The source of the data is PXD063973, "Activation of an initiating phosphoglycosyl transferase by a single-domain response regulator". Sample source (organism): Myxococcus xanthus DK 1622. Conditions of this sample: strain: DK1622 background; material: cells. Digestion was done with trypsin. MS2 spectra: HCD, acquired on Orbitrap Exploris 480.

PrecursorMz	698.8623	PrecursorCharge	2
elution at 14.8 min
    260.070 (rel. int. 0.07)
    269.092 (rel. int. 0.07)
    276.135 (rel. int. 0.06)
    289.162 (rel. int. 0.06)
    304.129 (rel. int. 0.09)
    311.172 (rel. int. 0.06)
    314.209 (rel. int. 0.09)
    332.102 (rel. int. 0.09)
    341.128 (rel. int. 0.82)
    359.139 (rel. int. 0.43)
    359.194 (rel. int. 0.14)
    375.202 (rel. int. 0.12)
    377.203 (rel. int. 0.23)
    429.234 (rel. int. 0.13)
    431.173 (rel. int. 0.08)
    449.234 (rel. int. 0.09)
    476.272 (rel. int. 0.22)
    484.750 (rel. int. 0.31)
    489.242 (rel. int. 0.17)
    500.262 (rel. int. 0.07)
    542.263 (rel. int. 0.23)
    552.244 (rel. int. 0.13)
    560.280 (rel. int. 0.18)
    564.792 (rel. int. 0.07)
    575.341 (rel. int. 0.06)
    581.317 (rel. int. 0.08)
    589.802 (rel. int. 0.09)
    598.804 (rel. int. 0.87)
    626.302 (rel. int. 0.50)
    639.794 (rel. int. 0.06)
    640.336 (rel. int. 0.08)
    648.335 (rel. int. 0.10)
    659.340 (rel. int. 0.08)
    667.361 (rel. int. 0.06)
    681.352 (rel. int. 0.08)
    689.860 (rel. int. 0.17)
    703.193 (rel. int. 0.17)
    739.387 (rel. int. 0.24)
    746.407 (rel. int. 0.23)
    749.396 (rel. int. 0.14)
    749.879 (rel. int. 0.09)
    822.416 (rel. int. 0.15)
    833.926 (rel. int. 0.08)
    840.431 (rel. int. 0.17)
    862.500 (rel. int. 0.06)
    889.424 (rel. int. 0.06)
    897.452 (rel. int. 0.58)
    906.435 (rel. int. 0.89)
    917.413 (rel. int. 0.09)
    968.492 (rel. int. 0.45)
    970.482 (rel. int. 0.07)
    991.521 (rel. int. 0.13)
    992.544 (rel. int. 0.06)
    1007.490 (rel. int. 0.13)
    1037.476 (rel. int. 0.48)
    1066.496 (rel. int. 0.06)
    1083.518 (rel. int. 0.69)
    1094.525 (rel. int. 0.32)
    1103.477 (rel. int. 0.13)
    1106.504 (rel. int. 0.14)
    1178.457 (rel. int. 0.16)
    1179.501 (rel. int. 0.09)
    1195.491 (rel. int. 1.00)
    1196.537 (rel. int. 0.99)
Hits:
1. TVLDAGTIHNEAR 99%
Modifications: none
Molecular formula: C58H97N19O21
Backbone bonds with an ion: 10 of 12
Taxon: Myxococcus xanthus
Precursor neutral mass: 1395.710 Da
Order not fixed by the main ion series: E11-R13
Peaks accounted for: 375.202 = y(3), 489.242 = y(4), 626.302 = y(5), 739.387 = y(6), 840.431 = y(7), 897.452 = y(8), 449.234 = y(8)^2, 968.492 = y(9), 484.750 = y(9)^2, 1083.518 = y(10), 542.263 = y(10)^2, 598.804 = y(11)^2, 648.335 = y(12)^2, 314.209 = b(3), 429.234 = b(4), 822.416 = y(7)-H2O, 1066.496 = y(10)-NH3, 589.802 = y(11)-H2O^2, 640.336 = b(7)-H2O, 689.860 = parent-H2O^2